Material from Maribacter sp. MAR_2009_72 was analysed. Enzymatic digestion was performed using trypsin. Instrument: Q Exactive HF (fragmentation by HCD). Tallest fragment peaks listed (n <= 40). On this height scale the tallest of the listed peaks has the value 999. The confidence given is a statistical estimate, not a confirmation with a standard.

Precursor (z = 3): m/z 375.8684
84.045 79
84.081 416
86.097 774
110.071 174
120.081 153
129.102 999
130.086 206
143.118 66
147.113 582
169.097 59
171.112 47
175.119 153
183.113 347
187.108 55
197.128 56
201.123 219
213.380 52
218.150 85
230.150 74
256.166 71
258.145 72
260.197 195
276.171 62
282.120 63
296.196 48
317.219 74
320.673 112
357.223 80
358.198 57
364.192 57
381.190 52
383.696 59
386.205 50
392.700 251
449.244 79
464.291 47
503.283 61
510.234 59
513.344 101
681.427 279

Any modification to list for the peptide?
Nope.

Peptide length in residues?
Length: 10 residues.

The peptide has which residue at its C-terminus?
That is lysine (K).

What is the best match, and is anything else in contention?
EVLGSHVEQK (firm, 99%)

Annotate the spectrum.
84.045 (Imm-E-H2O), 84.081 (Imm-K-NH3), 86.097 (Imm-L/I), 110.071 (Imm-H), 129.102 (y1-H2O), 130.086 (y1-NH3), 143.118 (internal LG-CO), 147.113 (y1), 171.112 (internal LG), 201.123 (a2), 258.145 (y2-NH3), 282.120 (internal GSH), 320.673 (y5++), 364.192 (y6++), 381.190 (internal GSHV), 383.696 (y7-H2O++), 386.205 (y3-H2O), 392.700 (y7++), 449.244 (y8++), 503.283 (y4)